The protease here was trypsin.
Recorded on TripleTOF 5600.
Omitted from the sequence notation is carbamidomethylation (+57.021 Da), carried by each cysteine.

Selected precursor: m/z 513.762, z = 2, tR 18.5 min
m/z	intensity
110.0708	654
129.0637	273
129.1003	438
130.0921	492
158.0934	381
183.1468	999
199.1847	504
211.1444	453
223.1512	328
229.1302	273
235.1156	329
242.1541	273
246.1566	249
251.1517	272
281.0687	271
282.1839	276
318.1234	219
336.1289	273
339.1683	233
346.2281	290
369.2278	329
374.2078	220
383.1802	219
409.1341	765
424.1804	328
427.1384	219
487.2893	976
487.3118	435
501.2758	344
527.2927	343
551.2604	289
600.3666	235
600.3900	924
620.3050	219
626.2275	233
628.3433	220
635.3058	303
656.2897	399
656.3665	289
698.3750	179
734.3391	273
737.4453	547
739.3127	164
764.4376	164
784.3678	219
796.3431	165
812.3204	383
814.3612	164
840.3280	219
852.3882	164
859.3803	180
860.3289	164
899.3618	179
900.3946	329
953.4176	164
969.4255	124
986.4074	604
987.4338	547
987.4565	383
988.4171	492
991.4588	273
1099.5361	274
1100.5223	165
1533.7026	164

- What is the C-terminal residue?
  Arginine (R).

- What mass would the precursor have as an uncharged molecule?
  Mass (neutral) 1025.509 Da, computed as (m/z − 1.00728) × 2.

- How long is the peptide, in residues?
  The peptide is 8 residues long.

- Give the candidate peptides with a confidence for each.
    ECHLLQAR (0.99)

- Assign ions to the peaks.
  246.1566: y2, 374.2078: y3, 487.2893: y4, 600.3900: y5, 737.4453: y6, 369.2278: y6++, 427.1384: b3, 852.3882: b7, 158.0934: y1-NH3, 229.1302: y2-NH3, 409.1341: b3-H2O, 635.3058: b5-H2O, 110.0708: immonium H